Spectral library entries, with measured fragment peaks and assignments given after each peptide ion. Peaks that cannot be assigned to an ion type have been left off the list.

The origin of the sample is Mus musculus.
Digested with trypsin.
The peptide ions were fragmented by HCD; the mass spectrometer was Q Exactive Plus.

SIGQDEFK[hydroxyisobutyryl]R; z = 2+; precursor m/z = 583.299
101.07 2 imm(Q)
120.08 6 imm(F)
158.09 2 y1-NH3
173.13 100 a2
175.12 16 y1
186.09 6 internal GQ
201.12 14 b2
227.07 2 internal DE-H2O
244.09 3 internal QD
245.08 2 internal DE
258.15 2 b3
301.12 3 internal GQD
362.21 1 internal FK[hydroxyisobutyryl]
372.23 4 y2-NH3
389.25 7 y2
445.72 2 y6-H2O²⁺
519.30 3 y3-NH3
536.32 15 y3
647.35 3 y4-H2O
665.36 20 y4
780.39 29 y5
890.44 2 y6-H2O
948.45 7 y7-NH3
965.47 81 y7
Est. probability: 0.90